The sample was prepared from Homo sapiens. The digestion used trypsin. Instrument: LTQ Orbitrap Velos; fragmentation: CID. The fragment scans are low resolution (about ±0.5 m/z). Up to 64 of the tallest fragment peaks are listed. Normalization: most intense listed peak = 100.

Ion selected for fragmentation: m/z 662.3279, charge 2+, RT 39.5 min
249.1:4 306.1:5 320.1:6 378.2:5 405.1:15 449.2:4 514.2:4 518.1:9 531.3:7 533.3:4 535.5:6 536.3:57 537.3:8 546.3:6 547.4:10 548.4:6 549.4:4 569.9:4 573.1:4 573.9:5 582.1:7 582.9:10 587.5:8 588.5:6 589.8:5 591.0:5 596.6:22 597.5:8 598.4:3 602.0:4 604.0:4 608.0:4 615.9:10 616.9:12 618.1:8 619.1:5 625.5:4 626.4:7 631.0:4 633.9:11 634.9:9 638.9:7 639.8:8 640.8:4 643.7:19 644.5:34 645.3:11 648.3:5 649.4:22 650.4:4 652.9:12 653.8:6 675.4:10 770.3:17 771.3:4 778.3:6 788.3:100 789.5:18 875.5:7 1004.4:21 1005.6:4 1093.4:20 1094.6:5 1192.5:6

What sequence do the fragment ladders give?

A neutral mass of 1322.641 Da follows from the precursor at m/z 662.3279 with charge 2+.

y ladder from the C-terminus, baseline water + proton = 19.018:
y ion 378.2: +359.2 = an unread stretch
y ion 449.2: +71.0 = A
y ion 536.3: +87.1 = S
y ion 649.4: +113.1 = L/I
y ion 778.3: +128.9 = E
y ion 1004.4: +226.1 = a gap that may be E + P, or L/I + L/I (this step gives no order)
Beyond the last y ion, up to the whole peptide (MH+): 319.2 = a gap that may be R + Y (this step gives no order)

We read the b series from the N-terminus, starting from a proton (1.007):
b2 249.1: +248.1 = a gap that may be F + T, or M(+15.99) + T (this step gives no order)
b3 320.1: +71.0 = A
b5 546.3: +226.2 = a gap that may be E + P, or L/I + L/I (this step gives no order)
b7 788.3: +242.0 = a gap that may be E + L/I, or K/Q + N (this step gives no order)
b8 875.5: +87.2 = S
b10 1093.4: +217.9 = a gap that may be A + F, or A + M(+15.99), or C + D, or M + S (this step gives no order)
b11 1192.5: +99.1 = V
From the last b ion up to MH+ less water: 113.1 = L/I

b 1093.4 plus y 378.2 differs from the neutral mass plus two protons by 146.9 = possibly F, or M(+15.99)

The steps fix <248.1>A<226.2>ELSA<146.9>VL, where a mass stands for residues that they leave open. I and L are not distinguished.

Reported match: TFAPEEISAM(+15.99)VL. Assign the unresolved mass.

TF weighs 248.116, for the gap of 248.1.
PE weighs 226.095, for the gap of 226.2.
M(+15.99) weighs 147.035, for the gap of 146.9.
Total: 1322.643 Da calculated, 1322.641 Da from the precursor.

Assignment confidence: high
Peak annotations:
249.1 → b2
320.1 → b3
378.2 → y3
449.2 → y4
536.3 → y5
537.3 → y5 isotope
546.3 → b5
649.4 → y6
650.4 → y6 isotope
770.3 → b7-H2O
771.3 → b7-H2O isotope
778.3 → y7
788.3 → b7
789.5 → b7 isotope
875.5 → b8
1004.4 → y9
1005.6 → y9 isotope
1093.4 → b10
1094.6 → b10 isotope
1192.5 → b11